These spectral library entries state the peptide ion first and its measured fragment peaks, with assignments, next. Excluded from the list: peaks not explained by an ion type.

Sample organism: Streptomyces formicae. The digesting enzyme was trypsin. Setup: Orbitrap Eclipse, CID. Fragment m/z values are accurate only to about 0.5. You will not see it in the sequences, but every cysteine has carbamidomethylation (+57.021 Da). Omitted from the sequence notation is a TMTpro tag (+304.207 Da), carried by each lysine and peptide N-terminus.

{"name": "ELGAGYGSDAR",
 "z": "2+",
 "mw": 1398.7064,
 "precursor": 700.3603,
 "peaks": {"1225.60": [5, "b10"], "1155.56": [9, "b9 M+1"], "1154.57": [100, "b9"], "1136.55": [1, "b9-H2O"], "1039.45": [1, "b8"], "967.50": [2, "y10 M+1"], "966.50": [13, "y10"], "952.52": [4, "b7"], "895.42": [6, "b6"], "853.32": [8, "y9"], "796.43": [3, "y8"], "732.40": [4, "b5"], "725.35": [3, "y7"], "691.41": [8, "prec-H2O 2+"], "675.52": [5, "b4"], "604.39": [4, "b3"], "547.29": [5, "b2"], "505.19": [2, "y5"], "434.27": [12, "b1"], "246.16": [29, "y2"]}}
Match probability: 99%

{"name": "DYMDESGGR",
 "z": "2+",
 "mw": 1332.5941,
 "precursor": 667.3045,
 "peaks": {"1102.44": [11, "b7"], "958.42": [38, "b5"], "915.31": [9, "y8 M+1"], "914.40": [49, "y8"], "830.35": [10, "b4 M+1"], "829.36": [100, "b4"], "658.31": [44, "prec-H2O 2+"], "620.36": [10, "y6"], "506.21": [10, "y5 M+1"], "505.26": [99, "y5"], "487.22": [9, "y5-H2O"], "420.23": [36, "b1"]}}
Match probability: 99%

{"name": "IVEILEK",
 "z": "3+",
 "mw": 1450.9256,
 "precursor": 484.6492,
 "peaks": {"873.63": [2, "b5 M+1"], "872.58": [7, "b5"], "760.45": [11, "b4 M+1"], "759.51": [42, "b4"], "694.44": [1, "y3 M+1"], "693.43": [4, "y3"], "647.29": [2, "b3 M+1"], "646.45": [11, "b3"], "581.37": [10, "y2 M+1"], "580.32": [61, "y2"], "562.35": [4, "y2-H2O"], "501.31": [28, "b6 2+"], "452.33": [6, "y1 M+1"], "451.30": [51, "y1"], "436.79": [100, "b5 2+"], "403.74": [4, "y4 2+"], "380.20": [28, "b4 2+"], "347.20": [17, "y3 2+"], "290.64": [6, "y2 2+"]}}
Match probability: 99%

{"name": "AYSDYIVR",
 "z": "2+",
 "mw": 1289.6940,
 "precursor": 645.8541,
 "peaks": {"1116.53": [18, "b7"], "1018.40": [2, "b6 M+1"], "1017.50": [18, "b6"], "915.49": [10, "y7"], "904.44": [16, "b5"], "752.36": [4, "y6"], "742.37": [6, "b4 M+1"], "741.40": [99, "b4"], "636.84": [10, "prec-H2O 2+"], "551.25": [8, "y4 M+1"], "550.30": [100, "y4"], "539.29": [4, "b2"], "376.16": [9, "b1"], "257.15": [2, "y2-NH3"]}}
Match probability: 99%